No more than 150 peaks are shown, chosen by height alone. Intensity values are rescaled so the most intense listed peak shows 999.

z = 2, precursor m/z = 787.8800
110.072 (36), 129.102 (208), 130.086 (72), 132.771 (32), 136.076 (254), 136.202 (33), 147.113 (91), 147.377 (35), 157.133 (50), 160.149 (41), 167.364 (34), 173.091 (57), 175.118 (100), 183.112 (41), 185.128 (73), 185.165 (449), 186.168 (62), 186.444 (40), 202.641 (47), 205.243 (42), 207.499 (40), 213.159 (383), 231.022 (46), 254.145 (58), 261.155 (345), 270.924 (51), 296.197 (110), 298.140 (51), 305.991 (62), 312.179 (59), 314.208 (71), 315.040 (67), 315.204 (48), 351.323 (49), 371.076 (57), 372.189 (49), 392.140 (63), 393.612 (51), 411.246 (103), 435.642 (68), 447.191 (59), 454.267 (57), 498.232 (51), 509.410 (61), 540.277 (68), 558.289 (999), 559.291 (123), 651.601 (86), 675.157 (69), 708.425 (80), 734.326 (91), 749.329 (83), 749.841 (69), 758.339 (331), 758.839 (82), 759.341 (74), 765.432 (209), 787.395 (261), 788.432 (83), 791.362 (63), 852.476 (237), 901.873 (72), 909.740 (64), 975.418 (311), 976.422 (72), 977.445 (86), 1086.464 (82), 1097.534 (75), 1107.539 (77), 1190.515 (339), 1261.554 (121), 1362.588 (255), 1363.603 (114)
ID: LVTASQC(+57.02)QQ(+0.98)PAENK
Reliability: 55%
Alternative assignments: LVTASQC(+57.02)Q(+0.98)QPAENK (confidence 40%)
Protein: Adenylyl cyclase-associated protein 1 (CAP1, Q01518); Taxon: Homo sapiens
Fragment annotation for the leading candidate: y1-H2O (129.102); y1-NH3 (130.086); y1 (147.113); internal TA (173.091); a2 (185.165); a2 13C (186.168); b2 (213.159); y2 (261.155); b3-H2O (296.197); internal Q(+0.98)PA (298.140); b3 (314.208); y3-H2O (372.189); b5-H2O (454.267); y5-H2O (540.277); y5 (558.289); y5 13C (559.291); y8 (975.418); y8 13C (976.422); y9-NH3 (1086.464); y10 (1190.515); y11 (1261.554); y12 (1362.588); y12 13C (1363.603)

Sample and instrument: The sample was taken from Homo sapiens. Dissociation method: HCD.